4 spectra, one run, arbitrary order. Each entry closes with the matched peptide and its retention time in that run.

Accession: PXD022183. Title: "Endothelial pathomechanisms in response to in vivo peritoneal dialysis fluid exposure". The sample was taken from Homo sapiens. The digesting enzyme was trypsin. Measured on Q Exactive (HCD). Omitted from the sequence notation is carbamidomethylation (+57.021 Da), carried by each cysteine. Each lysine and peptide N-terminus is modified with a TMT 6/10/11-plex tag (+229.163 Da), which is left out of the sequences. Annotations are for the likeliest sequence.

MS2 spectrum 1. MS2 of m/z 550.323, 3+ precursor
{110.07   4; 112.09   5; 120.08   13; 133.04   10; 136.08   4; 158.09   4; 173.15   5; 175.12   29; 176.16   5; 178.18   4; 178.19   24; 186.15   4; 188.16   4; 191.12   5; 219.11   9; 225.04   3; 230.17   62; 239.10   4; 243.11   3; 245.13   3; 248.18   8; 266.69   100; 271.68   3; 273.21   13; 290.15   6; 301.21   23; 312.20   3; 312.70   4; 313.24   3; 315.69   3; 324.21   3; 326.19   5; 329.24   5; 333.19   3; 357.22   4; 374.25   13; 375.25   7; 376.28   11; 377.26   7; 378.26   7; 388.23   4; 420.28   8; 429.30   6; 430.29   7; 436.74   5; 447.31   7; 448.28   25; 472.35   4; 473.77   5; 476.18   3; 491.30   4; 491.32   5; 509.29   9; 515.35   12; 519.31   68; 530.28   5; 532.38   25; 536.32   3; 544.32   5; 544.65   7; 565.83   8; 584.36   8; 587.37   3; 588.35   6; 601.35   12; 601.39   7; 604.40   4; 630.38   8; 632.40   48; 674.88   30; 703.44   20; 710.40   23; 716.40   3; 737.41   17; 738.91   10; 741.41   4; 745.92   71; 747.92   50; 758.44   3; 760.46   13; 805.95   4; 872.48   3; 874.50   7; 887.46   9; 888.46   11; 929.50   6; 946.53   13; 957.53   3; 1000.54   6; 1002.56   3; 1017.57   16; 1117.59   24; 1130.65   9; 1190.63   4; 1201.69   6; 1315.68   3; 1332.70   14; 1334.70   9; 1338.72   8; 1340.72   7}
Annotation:
imm R-NH3 112.09
imm F 120.08
y1-NH3 158.09
y1 175.12
int FA-CO 191.12
int FA 219.11
tag ion 230.17
int NQ 243.11
y2++ 266.69
a1 273.21
b1 301.21
y3-NH3++ 315.69
y3++ 324.21
y4++ 388.23
a2 420.28
y5-NH3++ 436.74
b2 448.28
y6++ 473.77
a3 491.32
y7++ 509.29
y2-NH3 515.35
b3 519.31
y2 532.38
precursor-H2O+++ 544.32
precursor-NH3+++ 544.65
y8++ 565.83
y9++ 601.35
a4 604.40
y3-NH3 630.38
b4 632.40
y10++ 674.88
b5 703.44
y4-NH3 758.44
b6 760.46
y5-NH3 872.48
b7 874.50
y6-NH3 929.50
y6 946.53
y7-NH3 1000.54
b8 1002.56
y7 1017.57
b9 1117.59
y8 1130.65
y9 1201.69
Peptide matches:
* AFALAGNQDKR, high
tR = 58.6 min

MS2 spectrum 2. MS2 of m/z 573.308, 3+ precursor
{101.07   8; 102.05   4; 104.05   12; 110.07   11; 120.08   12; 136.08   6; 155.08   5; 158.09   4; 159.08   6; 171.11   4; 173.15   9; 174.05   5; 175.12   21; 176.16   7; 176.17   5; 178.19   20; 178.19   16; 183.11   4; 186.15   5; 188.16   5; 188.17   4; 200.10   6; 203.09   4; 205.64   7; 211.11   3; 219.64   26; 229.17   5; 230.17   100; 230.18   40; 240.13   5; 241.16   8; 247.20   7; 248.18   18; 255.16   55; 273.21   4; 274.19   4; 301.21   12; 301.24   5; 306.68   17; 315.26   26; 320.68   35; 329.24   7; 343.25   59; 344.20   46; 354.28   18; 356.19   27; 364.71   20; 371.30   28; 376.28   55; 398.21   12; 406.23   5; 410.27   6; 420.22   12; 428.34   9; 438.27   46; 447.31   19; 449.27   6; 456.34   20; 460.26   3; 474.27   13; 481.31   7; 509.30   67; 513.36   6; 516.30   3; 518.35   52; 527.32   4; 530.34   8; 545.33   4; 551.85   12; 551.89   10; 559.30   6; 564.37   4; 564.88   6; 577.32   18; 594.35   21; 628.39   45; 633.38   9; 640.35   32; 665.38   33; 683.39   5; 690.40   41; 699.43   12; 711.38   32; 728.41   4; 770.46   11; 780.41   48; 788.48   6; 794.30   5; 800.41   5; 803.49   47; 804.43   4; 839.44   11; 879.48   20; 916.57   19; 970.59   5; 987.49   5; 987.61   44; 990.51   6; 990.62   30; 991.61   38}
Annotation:
imm Q 101.07
imm M 104.05
imm H 110.07
b2++ 219.64
tag ion 230.17
b3++ 255.16
a1 273.21
b1 301.21
b4++ 320.68
b5++ 356.19
y1 376.28
a2 410.27
b6++ 420.22
b2 438.27
a3 481.31
b3 509.30
y2-NH3 577.32
y2 594.35
b4 640.35
y3 665.38
a5 683.39
b5 711.38
y4 780.41
b6 839.44
y5 879.48
y6-NH3 990.51
Peptide matches:
* AHAMAQVDAW[Dioxidation]K, fairly high
tR = 63.3 min

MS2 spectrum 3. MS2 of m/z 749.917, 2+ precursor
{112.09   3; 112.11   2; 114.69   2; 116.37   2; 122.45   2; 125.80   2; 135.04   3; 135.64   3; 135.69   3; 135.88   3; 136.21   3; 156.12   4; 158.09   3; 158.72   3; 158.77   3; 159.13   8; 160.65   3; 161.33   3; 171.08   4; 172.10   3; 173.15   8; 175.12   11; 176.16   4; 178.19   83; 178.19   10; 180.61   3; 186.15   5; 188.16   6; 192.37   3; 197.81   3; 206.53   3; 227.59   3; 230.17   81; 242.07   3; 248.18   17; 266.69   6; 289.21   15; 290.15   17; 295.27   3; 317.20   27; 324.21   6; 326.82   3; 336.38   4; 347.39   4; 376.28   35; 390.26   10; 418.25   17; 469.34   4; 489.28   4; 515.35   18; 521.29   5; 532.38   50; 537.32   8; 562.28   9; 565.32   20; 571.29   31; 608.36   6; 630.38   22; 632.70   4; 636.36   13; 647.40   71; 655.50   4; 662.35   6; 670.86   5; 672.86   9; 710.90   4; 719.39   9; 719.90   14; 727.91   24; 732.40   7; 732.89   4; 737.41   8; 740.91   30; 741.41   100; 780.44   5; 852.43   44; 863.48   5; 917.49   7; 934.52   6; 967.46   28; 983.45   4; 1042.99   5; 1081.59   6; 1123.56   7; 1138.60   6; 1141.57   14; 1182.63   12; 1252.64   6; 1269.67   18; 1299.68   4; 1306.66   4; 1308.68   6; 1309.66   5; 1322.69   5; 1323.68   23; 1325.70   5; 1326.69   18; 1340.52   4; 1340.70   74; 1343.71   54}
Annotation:
imm R-NH3 112.09
tag ion 230.17
a1 289.21
b1 317.20
y1 376.28
a2 390.26
b2 418.25
y2-NH3 515.35
y2 532.38
a3 537.32
b8++ 562.28
b3 565.32
a4 608.36
y3-NH3 630.38
b4 636.36
y3 647.40
b5-H2O 719.39
b5 737.41
precursor-H2O++ 740.91
precursor-NH3++ 741.41
b6 852.43
y5 863.48
y6-NH3 917.49
y6 934.52
b7 967.46
y7 1081.59
b8 1123.56
y8 1182.63
Peptide matches:
* STFATDDRK, high
tR = 42.3 min

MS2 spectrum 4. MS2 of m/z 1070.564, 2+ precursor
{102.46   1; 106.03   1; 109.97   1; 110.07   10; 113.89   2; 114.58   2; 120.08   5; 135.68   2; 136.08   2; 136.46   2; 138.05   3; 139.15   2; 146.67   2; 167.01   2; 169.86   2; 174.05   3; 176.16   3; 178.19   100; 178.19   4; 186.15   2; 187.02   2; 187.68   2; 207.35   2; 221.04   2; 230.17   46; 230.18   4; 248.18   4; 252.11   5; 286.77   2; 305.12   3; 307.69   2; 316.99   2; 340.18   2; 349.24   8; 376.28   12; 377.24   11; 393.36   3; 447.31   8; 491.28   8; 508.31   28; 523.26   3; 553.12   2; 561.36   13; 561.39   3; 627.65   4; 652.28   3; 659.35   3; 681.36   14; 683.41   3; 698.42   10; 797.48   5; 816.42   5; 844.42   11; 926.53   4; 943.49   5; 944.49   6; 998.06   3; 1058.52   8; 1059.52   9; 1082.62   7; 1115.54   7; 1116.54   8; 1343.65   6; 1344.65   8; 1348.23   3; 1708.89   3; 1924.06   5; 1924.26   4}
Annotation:
imm H 110.07
imm F 120.08
imm Y 136.08
tag ion 230.17
a1 349.24
y1 376.28
b1 377.24
y2 447.31
b2 491.28
y3 561.36
b3 681.36
y4 698.42
y5 797.48
y12-H2O++ 816.42
b4 844.42
y6 926.53
b5 943.49
b5 13C 944.49
b6 1058.52
b6 13C 1059.52
y8 1082.62
b7 1115.54
b7 13C 1116.54
b9 1343.65
b9 13C 1344.65
Peptide matches:
* FNW[Trp->Kynurenin]YVDGVEVHNAK, fairly high
tR = 83.7 min